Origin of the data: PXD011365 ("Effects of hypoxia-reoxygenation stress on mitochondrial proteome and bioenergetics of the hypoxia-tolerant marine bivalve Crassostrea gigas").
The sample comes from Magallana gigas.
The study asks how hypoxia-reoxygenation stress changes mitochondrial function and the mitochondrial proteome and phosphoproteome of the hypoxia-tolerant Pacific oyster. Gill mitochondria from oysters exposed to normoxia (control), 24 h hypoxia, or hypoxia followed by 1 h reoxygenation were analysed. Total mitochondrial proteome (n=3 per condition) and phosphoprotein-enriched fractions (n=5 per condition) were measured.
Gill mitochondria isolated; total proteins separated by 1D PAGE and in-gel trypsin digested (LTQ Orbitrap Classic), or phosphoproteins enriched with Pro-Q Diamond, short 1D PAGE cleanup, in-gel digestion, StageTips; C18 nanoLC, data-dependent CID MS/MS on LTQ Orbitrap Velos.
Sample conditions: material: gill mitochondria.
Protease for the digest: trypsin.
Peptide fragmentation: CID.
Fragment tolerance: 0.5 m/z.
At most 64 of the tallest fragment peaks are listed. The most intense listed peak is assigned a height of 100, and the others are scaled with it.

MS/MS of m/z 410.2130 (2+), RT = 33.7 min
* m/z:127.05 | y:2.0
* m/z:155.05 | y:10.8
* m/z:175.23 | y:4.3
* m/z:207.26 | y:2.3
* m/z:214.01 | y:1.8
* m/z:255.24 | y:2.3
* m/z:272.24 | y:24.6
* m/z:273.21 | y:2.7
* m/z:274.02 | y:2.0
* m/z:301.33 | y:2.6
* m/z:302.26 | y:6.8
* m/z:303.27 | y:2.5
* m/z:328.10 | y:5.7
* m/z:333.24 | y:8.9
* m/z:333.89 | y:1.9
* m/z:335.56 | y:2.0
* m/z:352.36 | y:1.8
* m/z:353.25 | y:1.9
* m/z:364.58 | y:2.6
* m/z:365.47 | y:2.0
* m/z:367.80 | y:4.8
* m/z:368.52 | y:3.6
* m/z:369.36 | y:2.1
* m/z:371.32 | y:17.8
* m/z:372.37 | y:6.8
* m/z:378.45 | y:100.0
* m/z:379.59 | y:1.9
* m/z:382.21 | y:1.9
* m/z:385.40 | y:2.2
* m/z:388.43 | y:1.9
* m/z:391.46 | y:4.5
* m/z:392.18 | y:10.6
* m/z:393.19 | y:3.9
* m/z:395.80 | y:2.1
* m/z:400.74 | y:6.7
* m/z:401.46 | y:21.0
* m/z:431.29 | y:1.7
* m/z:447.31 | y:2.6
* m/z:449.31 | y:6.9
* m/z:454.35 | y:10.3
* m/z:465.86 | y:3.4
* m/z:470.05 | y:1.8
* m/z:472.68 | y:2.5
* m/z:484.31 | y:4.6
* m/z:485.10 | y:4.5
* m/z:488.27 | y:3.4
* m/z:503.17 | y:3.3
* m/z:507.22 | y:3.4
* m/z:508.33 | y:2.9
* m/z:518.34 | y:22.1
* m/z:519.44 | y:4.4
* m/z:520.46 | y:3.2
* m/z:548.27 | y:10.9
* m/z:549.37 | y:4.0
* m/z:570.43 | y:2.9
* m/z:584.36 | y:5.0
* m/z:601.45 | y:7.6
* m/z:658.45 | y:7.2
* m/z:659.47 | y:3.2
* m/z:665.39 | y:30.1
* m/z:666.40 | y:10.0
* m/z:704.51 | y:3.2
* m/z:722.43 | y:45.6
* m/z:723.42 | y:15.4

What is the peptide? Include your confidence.
* PGFM(+15.99)VPR 99%

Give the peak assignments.
  175.23 y(1)
  272.24 y(2)
  371.32 y(3)
  518.34 y(4)
  665.39 y(5)
  333.24 y(5)(2+)
  722.43 y(6)
  155.05 b(2)
  302.26 b(3)
  449.31 b(4)
  548.27 b(5)
  255.24 y(2)-NH3
  353.25 y(3)-H2O
  401.46 parent-H2O(2+)
  519.44 y(4) M+1
  549.37 b(5) M+1
  666.40 y(5) M+1
  723.42 y(6) M+1

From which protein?
Uncharacterized protein (A0A8W8IAP3), residues 27 to 33 (shared; other genes: 1).

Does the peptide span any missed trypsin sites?
Missed cleavages: none.

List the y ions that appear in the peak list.
y1, y2, y3, y4, y5 and y6.